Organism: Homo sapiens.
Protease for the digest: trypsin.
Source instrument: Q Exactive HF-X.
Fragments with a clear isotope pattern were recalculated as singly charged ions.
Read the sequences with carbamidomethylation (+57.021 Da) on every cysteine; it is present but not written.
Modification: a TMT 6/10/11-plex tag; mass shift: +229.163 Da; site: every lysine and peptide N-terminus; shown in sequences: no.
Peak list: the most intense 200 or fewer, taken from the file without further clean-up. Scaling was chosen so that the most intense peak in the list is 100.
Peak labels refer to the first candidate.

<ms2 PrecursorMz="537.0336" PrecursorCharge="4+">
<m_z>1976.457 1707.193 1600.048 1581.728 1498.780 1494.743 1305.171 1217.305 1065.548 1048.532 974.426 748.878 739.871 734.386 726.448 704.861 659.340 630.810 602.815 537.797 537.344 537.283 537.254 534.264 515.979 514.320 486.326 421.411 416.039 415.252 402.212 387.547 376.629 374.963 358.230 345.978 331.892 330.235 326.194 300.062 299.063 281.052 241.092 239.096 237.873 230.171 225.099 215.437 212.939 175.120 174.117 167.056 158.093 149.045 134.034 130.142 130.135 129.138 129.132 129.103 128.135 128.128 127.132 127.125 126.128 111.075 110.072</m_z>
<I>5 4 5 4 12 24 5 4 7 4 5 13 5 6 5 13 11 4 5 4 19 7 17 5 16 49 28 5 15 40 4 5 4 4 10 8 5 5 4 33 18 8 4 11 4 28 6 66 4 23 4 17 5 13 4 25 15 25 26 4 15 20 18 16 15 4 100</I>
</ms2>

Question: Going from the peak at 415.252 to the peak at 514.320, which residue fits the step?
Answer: The gap amounts to 99.068; the matching residue is valine (V) at residue mass 99.068.

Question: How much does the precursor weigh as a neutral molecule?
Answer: Evaluating 4 × (m/z − 1.00728) gives 2144.105 Da.

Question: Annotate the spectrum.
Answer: y1 +R 175.120; y5 534.264; y7 +SL 734.386; y10 +PPH 1065.548; y14 1494.743; b2 +GA 358.230; b3 +G 415.252; b4 +V 514.320; b5++ +H 326.194; b13 1498.780; y1-NH3 158.093; y10-NH3 1048.532; y11-NH3++ 602.815; a2 330.235; a4 486.326; int. HS 225.099; H immonium 110.072; cleaved tag 230.171; reporter 126.128; reporter 127.125; reporter 127.132; reporter 128.128; reporter 128.135; reporter 129.132; reporter 129.138; reporter 130.135; reporter 130.142; H immonium 13C 111.075

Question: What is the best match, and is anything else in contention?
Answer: {"GAGVHSGERPPHSLSSNAR": "high"}

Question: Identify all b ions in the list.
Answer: b2, b3, b4, b5 and b13.

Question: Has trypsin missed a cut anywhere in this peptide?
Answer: Zero missed sites.

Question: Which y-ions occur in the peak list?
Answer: y1, y5, y7, y10 and y14.

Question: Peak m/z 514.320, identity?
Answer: The peak at m/z 514.320 is the ion b4, which here means the first 4 residues (GAGV), charge 1+.